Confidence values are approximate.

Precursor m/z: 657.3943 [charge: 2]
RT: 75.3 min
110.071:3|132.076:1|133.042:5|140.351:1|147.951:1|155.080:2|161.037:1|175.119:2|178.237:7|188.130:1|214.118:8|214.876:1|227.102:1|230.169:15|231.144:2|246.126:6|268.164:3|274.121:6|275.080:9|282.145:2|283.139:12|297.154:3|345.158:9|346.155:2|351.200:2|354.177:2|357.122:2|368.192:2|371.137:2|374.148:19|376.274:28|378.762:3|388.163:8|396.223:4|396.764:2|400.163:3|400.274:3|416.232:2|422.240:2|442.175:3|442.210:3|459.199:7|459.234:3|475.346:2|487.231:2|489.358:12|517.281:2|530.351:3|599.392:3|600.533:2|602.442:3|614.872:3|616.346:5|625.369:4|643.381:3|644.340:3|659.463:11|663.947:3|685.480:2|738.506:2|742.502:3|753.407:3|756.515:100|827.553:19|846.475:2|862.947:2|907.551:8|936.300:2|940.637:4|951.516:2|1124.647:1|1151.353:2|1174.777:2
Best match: VNC(+57.02)LAPGLIK(+229.16)
Conf.: firm, 99%
PTMs: carbamidomethylation on C3 and a TMT 6/10/11-plex tag on K10
Precursor mass error: +0.0 ppm
Explained intensity: 69%
Cleavages seen: 8 of 9
Protein: Dehydrogenase/reductase SDR family member 4 (LOC101098145, A0ABI7ZW35)
Protein's organism: Felis catus
Measured neutral mass: 1312.774 Da
Assignments: 376.27 y1, 489.36 y2, 602.44 y3, 659.46 y4, 756.52 y5, 378.76 y5 2+, 827.55 y6, 940.64 y7, 214.12 b2, 374.15 b3, 487.23 b4, 357.12 b3-NH3, 346.16 a3, 459.23 a4, 155.08 internal PG, 246.13 internal C(+57.02)L-CO, 268.16 internal PGL, 274.12 internal C(+57.02)L, 275.08 internal NC(+57.02), 345.16 internal C(+57.02)LA, 388.16 internal NC(+57.02)L, 442.21 internal C(+57.02)LAP, 459.20 internal NC(+57.02)LA, 133.04 immonium C(cam), 230.17 tag ion

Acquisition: The sample comes from Felis catus. Sample conditions: material: kidney cortex. The proteins had been digested by trypsin. Spectra from Orbitrap Fusion Lumos.